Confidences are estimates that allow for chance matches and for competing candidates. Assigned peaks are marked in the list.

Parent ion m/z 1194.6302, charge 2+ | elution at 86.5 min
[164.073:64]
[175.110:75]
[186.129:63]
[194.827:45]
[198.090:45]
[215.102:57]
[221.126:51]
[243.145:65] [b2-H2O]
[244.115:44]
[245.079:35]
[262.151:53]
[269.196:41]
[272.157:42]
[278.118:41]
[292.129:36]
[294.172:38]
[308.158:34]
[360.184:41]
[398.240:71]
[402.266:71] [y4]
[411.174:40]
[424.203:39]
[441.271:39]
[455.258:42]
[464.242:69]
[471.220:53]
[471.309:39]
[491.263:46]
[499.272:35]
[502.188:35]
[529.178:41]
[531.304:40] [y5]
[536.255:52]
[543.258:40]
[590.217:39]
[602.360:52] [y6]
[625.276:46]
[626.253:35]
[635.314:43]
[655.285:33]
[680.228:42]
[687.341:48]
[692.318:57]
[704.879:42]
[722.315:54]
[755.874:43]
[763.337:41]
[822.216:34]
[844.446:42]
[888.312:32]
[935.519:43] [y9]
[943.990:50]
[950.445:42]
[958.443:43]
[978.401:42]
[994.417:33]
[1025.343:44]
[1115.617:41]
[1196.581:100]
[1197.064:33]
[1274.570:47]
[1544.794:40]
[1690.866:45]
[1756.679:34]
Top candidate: IFNKPVPSLPNMDSVFAEAIAK
Confidence: low, 60%
Other contenders: something unlisted (low, 40%)

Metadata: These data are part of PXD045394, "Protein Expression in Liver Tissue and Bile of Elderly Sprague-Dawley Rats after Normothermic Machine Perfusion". Sample origin: Rattus norvegicus. Sample details: strain: Sprague-Dawley; material: liver tissue. Peptides were produced with trypsin as the protease. Acquired on impact II.